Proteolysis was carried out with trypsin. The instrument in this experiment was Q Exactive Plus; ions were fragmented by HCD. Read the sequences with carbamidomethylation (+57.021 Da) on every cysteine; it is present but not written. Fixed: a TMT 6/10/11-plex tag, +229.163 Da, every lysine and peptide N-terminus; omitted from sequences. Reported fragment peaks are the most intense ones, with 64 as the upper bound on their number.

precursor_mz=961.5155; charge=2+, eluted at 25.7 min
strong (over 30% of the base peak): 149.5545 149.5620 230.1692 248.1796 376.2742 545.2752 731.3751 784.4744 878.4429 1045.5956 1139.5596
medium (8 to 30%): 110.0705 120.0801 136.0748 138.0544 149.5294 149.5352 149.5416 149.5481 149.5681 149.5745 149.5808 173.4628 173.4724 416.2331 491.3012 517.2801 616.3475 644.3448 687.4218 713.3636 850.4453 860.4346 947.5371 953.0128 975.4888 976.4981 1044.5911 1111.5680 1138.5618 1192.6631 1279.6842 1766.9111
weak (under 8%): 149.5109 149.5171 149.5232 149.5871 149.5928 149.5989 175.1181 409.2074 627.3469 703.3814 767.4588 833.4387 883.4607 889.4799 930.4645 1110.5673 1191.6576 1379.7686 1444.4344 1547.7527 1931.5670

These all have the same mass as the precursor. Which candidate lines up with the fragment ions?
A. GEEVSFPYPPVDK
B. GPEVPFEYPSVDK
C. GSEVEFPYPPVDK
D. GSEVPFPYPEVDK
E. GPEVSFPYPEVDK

GEEVSFPYPPVDK, labeled A. Match counts for b and y ions: 14 for A, 2 for B, 11 for C, 2 for D and 2 for E.

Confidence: 0.99
Fragment ions:
784.4744 y5
376.2742 y1
230.1692 cleaved tag
878.4429 b6
731.3751 b5
545.2752 b3
1138.5618 b8
1044.5911 y7
644.3448 b4
850.4453 a6
687.4218 y4
491.3012 y2
860.4346 b6-H2O
517.2801 a3
947.5371 y6
713.3636 b5-H2O
616.3475 a4
136.0748 imm. Y
416.2331 b2
120.0801 imm. F
975.4888 b7
1110.5673 a8
409.2074 PPVD internal
703.3814 a5
1191.6576 y8